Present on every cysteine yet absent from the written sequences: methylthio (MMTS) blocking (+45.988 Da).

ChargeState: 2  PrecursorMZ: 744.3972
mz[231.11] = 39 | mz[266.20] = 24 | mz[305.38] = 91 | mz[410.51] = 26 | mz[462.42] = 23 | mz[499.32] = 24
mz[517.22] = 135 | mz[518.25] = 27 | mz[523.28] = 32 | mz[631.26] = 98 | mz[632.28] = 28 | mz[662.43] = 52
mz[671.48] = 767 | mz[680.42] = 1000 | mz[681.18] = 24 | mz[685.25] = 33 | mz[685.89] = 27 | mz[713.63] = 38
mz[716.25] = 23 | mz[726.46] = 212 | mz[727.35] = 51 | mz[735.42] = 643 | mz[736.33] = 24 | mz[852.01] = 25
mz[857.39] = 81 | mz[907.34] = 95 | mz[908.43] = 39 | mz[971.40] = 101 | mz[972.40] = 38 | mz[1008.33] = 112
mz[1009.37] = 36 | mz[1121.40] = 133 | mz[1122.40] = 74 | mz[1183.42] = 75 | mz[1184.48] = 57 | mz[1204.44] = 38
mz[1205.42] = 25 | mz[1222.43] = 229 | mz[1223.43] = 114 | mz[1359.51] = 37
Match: KHTLTYINPDTGK (confident)
Calculated mass: 1486.7780 Da; Precursor error: +1.2 ppm; Explained intensity: 91%; Bonds covered: 8 of 12; Measured neutral mass: 1486.780 Da
Ion assignments: 680.42 is y12(2+); 671.48 is b12(2+) or y12-H2O(2+); 735.42 is parent-H2O(2+); 1222.43 is y11; 726.46 is b6-H2O or y7-H2O; 517.22 is y5; 1121.40 is y10; 1223.43 is y11 iso1; 1008.33 is y9; 971.40 is b8; 631.26 is y6; 907.34 is y8; 305.38 is y3; 857.39 is b7; 1183.42 is b10; 1122.40 is y10 iso1; 1184.48 is b10 iso1; 908.43 is y8 iso1; 1204.44 is y11-H2O; 972.40 is b8 iso1; 1359.51 is y12; 1009.37 is y9 iso1; 632.28 is y6 iso1; 518.25 is y5 iso1; 266.20 is b2; 499.32 is y5-H2O; 716.25 is a6

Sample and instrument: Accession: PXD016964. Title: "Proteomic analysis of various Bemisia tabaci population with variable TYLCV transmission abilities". The sample derives from Bemisia tabaci. Experimental condition: material: whole adult insects; medium: cotton seedlings. Digestion enzyme: trypsin. MS/MS acquired on LTQ Orbitrap Velos. The fragment scans are low resolution (about ±0.5 m/z).